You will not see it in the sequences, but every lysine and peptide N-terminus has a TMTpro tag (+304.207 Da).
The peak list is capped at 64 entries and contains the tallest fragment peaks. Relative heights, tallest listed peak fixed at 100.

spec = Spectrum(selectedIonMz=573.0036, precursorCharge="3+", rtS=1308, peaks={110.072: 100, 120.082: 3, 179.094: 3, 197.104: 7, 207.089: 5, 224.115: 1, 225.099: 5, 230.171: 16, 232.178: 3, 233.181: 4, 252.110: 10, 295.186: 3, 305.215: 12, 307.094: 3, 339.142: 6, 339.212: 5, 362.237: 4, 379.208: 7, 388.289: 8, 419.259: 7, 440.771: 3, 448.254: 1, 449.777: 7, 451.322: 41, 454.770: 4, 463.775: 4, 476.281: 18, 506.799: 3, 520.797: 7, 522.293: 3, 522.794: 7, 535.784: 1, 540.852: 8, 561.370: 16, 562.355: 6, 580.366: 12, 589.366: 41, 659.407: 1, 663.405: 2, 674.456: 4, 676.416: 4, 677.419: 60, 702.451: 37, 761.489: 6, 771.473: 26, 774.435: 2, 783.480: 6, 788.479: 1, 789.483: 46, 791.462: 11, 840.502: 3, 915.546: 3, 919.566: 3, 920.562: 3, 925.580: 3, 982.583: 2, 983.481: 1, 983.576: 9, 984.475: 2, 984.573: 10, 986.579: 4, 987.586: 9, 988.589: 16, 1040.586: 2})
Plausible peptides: {"NGLLSHNPEK": 0.99}
Mods: only the fixed ones
Formula: C63[13C]14H127N17[15N]4O22
Theoretical neutral mass: 1715.9816 Da
Intensity explained: 75%
Cleavages seen: 9 of 9
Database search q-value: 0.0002
Protein match: 55 kDa erythrocyte membrane protein (Mpp1, P70290)
Protein positions: 300-309
Organism: Mus musculus
Neutral mass: 1715.989 Da
Order not fixed by the main ion series: none
Assigned peaks:
ion	m/z
imm. H	110.072
y3+	677.419
b5+	789.483
y1+	451.322
b3+	589.366
b4+	702.451
b5-H2O+	771.473
b2+	476.281
a3+	561.370
intact tag	305.215
y2+	580.366
y4+	791.462
int. HN	252.110
int. SH-CO	197.104
b7++	520.797
b1+	419.259
y2-H2O+	562.355
int. SHN	339.142
a5+	761.489
int. SH	225.099
int. SH-H2O	207.089
y3++	339.212
b6++	463.775
b6-H2O++	454.770
a4+	674.456
b7+	1040.586
y4-NH3+	774.435
y3-H2O+	659.407
int. HN-CO	224.115

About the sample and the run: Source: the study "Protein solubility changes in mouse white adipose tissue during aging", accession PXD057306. Derived from Mus musculus. Sample conditions: run type: fraction series; material: white adipose tissue; fraction: basic pH reverse phase fraction 34. Enzyme: trypsin. Instrument used: Q Exactive HF. Fragmentation used: HCD.